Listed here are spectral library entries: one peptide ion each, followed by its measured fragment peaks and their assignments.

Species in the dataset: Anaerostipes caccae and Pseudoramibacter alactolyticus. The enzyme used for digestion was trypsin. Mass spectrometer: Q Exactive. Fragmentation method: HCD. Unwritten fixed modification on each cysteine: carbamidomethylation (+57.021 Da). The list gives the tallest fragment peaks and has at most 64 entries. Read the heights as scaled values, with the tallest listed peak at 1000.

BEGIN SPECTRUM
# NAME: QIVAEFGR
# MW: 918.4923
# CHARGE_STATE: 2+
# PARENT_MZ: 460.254
70.0658,128
72.0814,1000 imm. V
73.0291,110
74.0607,58
83.0610,78
84.0449,97 imm. E-H2O
84.0815,96
86.0970,510 imm. L/I
87.0447,140
89.0602,629
98.0718,52
100.1126,39
101.0715,148 a1+
102.0554,67 imm. E
103.0395,213
104.0535,45
112.0873,45 imm. R-NH3
115.0868,37
116.0821,80
120.0810,77 imm. F
129.0660,124
129.1022,85
130.0869,47
131.0703,83
133.0861,874
136.0756,46
143.1182,85 internal VA-CO
147.0648,47
147.1133,61
158.0925,81 y1-NH3+
159.0770,38
169.1336,74
171.1131,85 internal VA
173.0923,43 internal AE-CO
175.0967,51
175.1194,124 y1+
177.1122,352
185.1645,69
191.0918,46
196.1446,712
197.1288,262
201.0871,52 internal AE
214.1552,419 a2+
215.1137,57 y2-NH3+
221.1385,49
224.1394,259 b2-H2O+
225.1235,41 b2-NH3+
232.1407,68 y2+
235.1195,43
242.1498,110 b2+
296.1987,58
300.1553,53 internal VAE
323.2085,48 b3-H2O+
324.1920,105 b3-NH3+
362.1817,87 y3-NH3+
379.2089,298 y3+
415.2545,215
451.2485,339 parent-H2O++
490.2402,43 y4-H2O+
508.2523,276 y4+
579.2891,759 y5+
614.3221,38
678.3572,885 y6+
791.4332,55
END SPECTRUM
Match confidence: very strong

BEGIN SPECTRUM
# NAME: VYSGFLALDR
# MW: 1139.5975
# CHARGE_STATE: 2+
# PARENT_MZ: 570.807
84.0449,117
84.0814,256
86.0970,1000 imm. L/I
87.0557,47
101.0716,110
102.0554,77
103.8245,38
110.0718,165
114.0671,43
115.0876,48
119.0496,41
120.0810,263 imm. F
129.1024,319
130.0866,47
130.6280,37
136.0759,909 imm. Y
143.1176,49
147.1128,78
155.0824,47
156.0776,42
159.0757,45
175.1190,268 y1+
185.1656,72
197.1292,41
201.1231,102
235.1437,660 a2+
263.1396,129 b2+
343.2803,41
395.7271,44
411.1649,51
474.2650,131 y4+
587.3554,232 y5+
626.0131,49
669.2772,49
734.4147,77 y6+
738.7172,56
756.3049,62
791.4413,188 y7+
878.4741,841 y8+
1041.5305,96 y9+
END SPECTRUM
Match confidence: very strong

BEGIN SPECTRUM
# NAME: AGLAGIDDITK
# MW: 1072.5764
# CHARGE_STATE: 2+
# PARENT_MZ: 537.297
84.0811,27 imm. K-NH3
86.0968,1000 imm. L/I
101.0714,20 a2+
120.0810,15
127.0865,12
129.0656,46 b2+
129.1020,35 y1-H2O+
130.0853,17 y1-NH3+
141.1028,11
143.1176,71 internal GL-CO
147.1126,39 y1+
155.0809,16
157.1332,145
171.1128,58 internal GL
173.0921,19
175.1187,39
185.0919,12
185.1281,121
197.1283,50 internal IT-H2O
200.1041,12
200.1399,13
203.1022,52
213.0873,20
214.1541,21 a3+
215.1394,12 internal IT
230.1498,20 y2-H2O+
231.0967,80
242.1493,235 b3+
248.1608,91 y2+
254.1486,11
268.1648,26
285.1923,31 a4+
286.1747,20
299.1686,11 internal GLAG
302.1334,11
310.2116,15
312.1541,12 internal DIT-H2O
313.1864,28 b4+
330.1643,23 internal DIT
342.2122,21
344.1447,19 internal IDD
361.2440,24 y3+
387.2713,13
397.2070,25
401.1642,48 internal GIDD
416.0343,11
435.7504,15
471.7737,16
472.1964,40
476.2715,47 y4+
488.3176,62
514.2490,14
557.2906,17
559.3561,163
591.3008,73 y5+
615.2913,14
658.4235,146
704.3832,41 y6+
761.4023,292 y7+
787.4676,61
832.4403,257 y8+
888.5143,91
959.5460,36
1002.5383,16 y10+
END SPECTRUM
Match confidence: very strong